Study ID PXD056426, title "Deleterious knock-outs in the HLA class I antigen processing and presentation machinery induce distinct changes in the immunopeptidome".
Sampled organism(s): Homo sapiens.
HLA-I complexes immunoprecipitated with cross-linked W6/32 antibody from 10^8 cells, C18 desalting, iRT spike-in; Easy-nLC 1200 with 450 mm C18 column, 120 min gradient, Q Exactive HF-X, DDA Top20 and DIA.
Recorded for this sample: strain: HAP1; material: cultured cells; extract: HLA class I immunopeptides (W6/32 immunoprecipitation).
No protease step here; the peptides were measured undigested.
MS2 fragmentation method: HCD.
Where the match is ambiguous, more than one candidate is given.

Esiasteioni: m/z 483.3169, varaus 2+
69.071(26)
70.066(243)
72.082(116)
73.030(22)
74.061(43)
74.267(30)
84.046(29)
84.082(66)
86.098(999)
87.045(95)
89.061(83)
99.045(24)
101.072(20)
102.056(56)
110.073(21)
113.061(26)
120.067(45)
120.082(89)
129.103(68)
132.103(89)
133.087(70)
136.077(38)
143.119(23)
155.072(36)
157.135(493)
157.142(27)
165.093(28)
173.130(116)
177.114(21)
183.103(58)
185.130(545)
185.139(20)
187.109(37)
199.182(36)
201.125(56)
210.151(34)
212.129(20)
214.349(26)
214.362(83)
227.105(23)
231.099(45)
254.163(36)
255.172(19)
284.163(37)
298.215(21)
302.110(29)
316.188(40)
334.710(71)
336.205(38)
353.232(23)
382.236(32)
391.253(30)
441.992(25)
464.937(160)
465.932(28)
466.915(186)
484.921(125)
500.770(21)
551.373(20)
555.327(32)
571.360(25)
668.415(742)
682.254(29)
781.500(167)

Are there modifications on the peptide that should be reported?
No, there is none to report.

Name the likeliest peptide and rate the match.
AIIPRVPSL
Conf.: 99%

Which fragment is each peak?
imm P (70.066) | imm V (72.082) | imm L/I (86.098) | y1 (132.103) | a2 (157.135) | b2 (185.130) | y2-H2O (201.125) | int. PR (254.163) | int. VPS (284.163) | b3 (298.215) | y3 (316.188) | y6 2+ (334.710) | int. PRV (353.232) | y7 2+ (391.253) | b5 (551.373) | y5 (571.360) | y6 (668.415) | y7 (781.500)

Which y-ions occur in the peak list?
y1, y3, y5, y6 and y7.

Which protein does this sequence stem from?
Ribonuclease P protein subunit p38 (RPP38, P78345), residues 195 to 203.

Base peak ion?
m/z: 86.098 | Ion: imm L/I | Description: the immonium ion of leucine or isoleucine